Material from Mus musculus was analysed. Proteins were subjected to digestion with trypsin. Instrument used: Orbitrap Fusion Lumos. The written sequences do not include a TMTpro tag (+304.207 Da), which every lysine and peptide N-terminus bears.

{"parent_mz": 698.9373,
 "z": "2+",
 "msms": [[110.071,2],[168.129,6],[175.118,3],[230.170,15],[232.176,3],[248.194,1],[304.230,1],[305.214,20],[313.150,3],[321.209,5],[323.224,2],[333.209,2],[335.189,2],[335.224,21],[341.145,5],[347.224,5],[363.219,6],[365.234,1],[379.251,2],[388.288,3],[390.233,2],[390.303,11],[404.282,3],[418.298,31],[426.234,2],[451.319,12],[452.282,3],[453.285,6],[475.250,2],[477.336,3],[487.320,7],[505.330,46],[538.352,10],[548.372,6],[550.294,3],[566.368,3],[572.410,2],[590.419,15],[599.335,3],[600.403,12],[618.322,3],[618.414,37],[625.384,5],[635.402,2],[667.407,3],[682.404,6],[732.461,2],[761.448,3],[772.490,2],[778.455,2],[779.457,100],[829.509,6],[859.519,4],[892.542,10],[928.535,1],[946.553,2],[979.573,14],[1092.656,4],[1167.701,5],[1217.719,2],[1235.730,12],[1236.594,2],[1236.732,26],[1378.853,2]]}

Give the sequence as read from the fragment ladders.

The neutral mass is 1395.860 Da for the 2+ precursor at m/z 698.9373.

From a start of water plus a proton (19.018), the y ions read from the C-terminal end:
y1 451.319: +432.301 = K(+304.21)
y2 538.352: +87.033 = S
y3 625.384: +87.032 = S
y4 682.404: +57.020 = G
y5 779.457: +97.053 = P
y6 892.542: +113.085 = L/I
y7 979.573: +87.031 = S
MH+ exceeds the last y ion by 417.29, corresponding to L/I with the terminal +304.21

b ladder as read from the N-terminus, with a proton (1.007) as the base:
b1 418.298: +417.291 = L/I with the terminal +304.21
b2 505.330: +87.032 = S
b3 618.414: +113.084 = L/I
b5 772.490: +154.076 = perhaps G + P (order unknown)
b6 859.519: +87.029 = S
b7 946.553: +87.034 = S
How far from the last b ion to MH+ minus water? 432.30 = K(+304.21)

The match is LSLPGSSK (calculated mass 1395.858 Da). The ladders do not distinguish L from I.

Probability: 0.99
Peaks accounted for:
- 305.214: tag ion
- 390.233: y5^2
- 390.303: a1
- 418.298: b1
- 451.319: y1
- 477.336: a2
- 487.320: b2-H2O
- 505.330: b2
- 538.352: y2
- 590.419: a3
- 600.403: b3-H2O
- 618.414: b3
- 625.384: y3
- 682.404: y4
- 761.448: y5-H2O
- 772.490: b5
- 779.457: y5
- 859.519: b6
- 892.542: y6
- 928.535: b7-H2O
- 946.553: b7
- 979.573: y7